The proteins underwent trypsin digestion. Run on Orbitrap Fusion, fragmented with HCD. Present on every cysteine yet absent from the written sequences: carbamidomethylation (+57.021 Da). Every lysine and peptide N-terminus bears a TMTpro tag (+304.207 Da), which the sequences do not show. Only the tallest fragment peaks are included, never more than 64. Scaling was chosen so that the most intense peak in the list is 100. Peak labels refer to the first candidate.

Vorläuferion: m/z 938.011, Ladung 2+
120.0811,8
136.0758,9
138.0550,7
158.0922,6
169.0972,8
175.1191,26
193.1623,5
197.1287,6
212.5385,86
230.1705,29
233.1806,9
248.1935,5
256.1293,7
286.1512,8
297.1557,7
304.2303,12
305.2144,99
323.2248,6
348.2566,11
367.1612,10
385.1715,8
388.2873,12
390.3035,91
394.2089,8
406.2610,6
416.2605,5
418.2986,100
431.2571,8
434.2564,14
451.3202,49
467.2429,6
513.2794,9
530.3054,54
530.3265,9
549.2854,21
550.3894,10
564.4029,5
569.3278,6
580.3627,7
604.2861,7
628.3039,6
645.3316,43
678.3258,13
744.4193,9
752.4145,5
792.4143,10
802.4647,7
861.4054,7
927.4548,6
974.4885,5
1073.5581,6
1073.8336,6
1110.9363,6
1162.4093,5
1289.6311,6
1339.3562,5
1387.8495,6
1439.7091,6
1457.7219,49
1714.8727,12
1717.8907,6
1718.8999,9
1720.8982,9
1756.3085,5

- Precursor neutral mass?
  (m/z − 1.00728) × 2 = 1874.007 Da.

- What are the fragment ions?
  y1 +R (175.1191); y3 +LQ (416.2605); y4 +N (530.3054); y5 +D (645.3316); y7 +TD (861.4054); y8 +L (974.4885); y9 +V (1073.5581); y11 +SE (1289.6311); y13 +PA (1457.7219); b1 +I (418.2986); b5 (802.4647); y1-NH3 (158.0922); y2-NH3 (286.1512); y4-NH3 (513.2794); y5-NH3 (628.3039); y13-H2O (1439.7091); a1 (390.3035); internal PA (169.0972); internal PAS (256.1293); internal PASE (385.1715); whole tag (305.2144)

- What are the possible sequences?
  IPASEVLTDDNLQR
Probability correct: 99%
Could also be: none in contention

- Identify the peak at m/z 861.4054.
  m/z 861.4054 corresponds to y7, i.e. the last 7 residues (TDDNLQR), charge 1+.

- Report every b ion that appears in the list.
  b1 and b5.

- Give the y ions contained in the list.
  y1, y3, y4, y5, y7, y8, y9, y11 and y13.